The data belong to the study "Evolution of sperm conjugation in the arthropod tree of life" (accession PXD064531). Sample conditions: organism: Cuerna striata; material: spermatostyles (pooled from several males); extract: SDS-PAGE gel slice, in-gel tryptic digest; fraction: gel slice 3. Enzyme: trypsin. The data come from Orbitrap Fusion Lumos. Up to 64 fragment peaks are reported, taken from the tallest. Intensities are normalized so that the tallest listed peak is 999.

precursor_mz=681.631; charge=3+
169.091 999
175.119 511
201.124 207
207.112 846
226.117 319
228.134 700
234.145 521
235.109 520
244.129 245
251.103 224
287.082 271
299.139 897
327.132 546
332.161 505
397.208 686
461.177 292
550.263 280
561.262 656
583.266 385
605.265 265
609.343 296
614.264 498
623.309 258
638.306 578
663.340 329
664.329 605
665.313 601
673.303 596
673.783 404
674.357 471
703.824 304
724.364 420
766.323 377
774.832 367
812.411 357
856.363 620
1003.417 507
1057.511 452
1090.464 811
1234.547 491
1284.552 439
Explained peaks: 1090.464 = y9, 397.208 = y3, 856.363 = y14²⁺, 234.145 = y2, 1003.417 = y8, 332.161 = b3, 614.264 = y10²⁺, 1284.552 = y11, 583.266 = y5, 766.323 = y13-NH3²⁺, 774.832 = y13²⁺, 605.265 = y10-H2O²⁺
Potential peptides: {"PAYYYTGHSEYQGEYSK": "confident, 99%"}
Modified residues: none
Explained intensity: 30%
Bonds covered: 9 of 16
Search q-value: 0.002
Protein: Uncharacterized protein (g.9705, A0A1B6FYH9)
Stretches of unproven order: P1-Y3, Y5-T6, E10-Q12, G13-E14, S16-K17